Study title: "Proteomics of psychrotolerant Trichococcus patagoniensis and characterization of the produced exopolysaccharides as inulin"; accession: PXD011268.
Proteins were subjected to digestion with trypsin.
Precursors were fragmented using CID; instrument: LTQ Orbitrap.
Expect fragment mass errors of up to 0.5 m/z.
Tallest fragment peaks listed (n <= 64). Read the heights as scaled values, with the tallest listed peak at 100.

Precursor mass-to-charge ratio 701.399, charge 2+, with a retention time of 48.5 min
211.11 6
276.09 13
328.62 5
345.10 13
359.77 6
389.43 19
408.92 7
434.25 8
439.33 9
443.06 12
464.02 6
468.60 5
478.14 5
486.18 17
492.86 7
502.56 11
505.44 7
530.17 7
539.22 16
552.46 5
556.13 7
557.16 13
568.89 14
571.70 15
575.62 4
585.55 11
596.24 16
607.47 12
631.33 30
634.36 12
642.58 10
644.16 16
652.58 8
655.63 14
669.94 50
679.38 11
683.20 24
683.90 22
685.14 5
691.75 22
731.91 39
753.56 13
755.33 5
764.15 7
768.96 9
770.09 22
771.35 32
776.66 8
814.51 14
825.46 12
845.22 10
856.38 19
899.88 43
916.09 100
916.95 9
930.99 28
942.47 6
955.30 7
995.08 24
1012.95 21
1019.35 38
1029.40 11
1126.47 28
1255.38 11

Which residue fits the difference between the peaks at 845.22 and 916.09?
Here the gap is 70.87, a match for alanine (A) with its residue mass of 71.04.

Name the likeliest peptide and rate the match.
1) ASDVLAITEILEK - very strong

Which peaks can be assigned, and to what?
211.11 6 ?
276.09 13 y2
328.62 5 ?
345.10 13 a4
359.77 6 ?
389.43 19 ?
408.92 7 ?
434.25 8 ?
439.33 9 ?
443.06 12 ?
464.02 6 ?
468.60 5 ?
478.14 5 ?
486.18 17 b5
492.86 7 ?
502.56 11 ?
505.44 7 ?
530.17 7 ?
539.22 16 b6-H2O
552.46 5 ?
556.13 7 ?
557.16 13 b6
568.89 14 ?
571.70 15 ?
575.62 4 ?
585.55 11 ?
596.24 16 ?
607.47 12 ?
631.33 30 y5
634.36 12 ?
642.58 10 ?
644.16 16 ?
652.58 8 ?
655.63 14 ?
669.94 50 ?
679.38 11 ?
683.20 24 ?
683.90 22 ?
685.14 5 ?
691.75 22 ?
731.91 39 ?
753.56 13 ?
755.33 5 ?
764.15 7 ?
768.96 9 ?
770.09 22 ?
771.35 32 b8
776.66 8 ?
814.51 14 ?
825.46 12 ?
845.22 10 y7
856.38 19 ?
899.88 43 ?
916.09 100 y8
916.95 9 y8 isotope
930.99 28 ?
942.47 6 ?
955.30 7 ?
995.08 24 ?
1012.95 21 ?
1019.35 38 ?
1029.40 11 y9
1126.47 28 b11
1255.38 11 ?